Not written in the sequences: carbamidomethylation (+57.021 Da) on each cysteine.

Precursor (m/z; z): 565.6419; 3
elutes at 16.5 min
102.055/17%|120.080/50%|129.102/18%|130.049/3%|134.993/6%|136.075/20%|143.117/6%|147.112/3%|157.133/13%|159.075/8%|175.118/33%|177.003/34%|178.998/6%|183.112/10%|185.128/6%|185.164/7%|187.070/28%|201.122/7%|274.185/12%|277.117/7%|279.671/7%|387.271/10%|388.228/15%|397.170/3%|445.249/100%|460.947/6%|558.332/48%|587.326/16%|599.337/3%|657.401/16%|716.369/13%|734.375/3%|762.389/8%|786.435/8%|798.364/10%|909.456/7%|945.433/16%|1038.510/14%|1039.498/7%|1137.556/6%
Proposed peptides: {"LKDIEYFEVIGGGVR": "99%"}
Elemental formula: C78H123N19O23 | Explained intensity: 57% | Cleavages seen: 8 of 14 | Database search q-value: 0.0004 | Organism: Dictyostelium discoideum
Peak assignments: 175.118 is y1 | 274.185 is y2 | 388.228 is y4 | 445.249 is y5 | 558.332 is y6 | 279.671 is y6^2+ | 657.401 is y7 | 786.435 is y8 | 599.337 is b5 | 1038.510 is b8 | 277.117 is FE internal | 102.055 is E immonium | 120.080 is F immonium | 136.075 is Y immonium

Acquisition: Organisms in this study: Dictyostelium discoideum and Salmonella enterica subsp. enterica serovar Typhimurium str. 14028S. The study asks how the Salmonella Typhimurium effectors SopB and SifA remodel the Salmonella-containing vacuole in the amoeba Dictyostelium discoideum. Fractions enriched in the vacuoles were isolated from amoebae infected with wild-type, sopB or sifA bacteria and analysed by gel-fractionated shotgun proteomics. Proteins were digested with trypsin. The peptide ions were fragmented by HCD; the mass spectrometer was Q Exactive.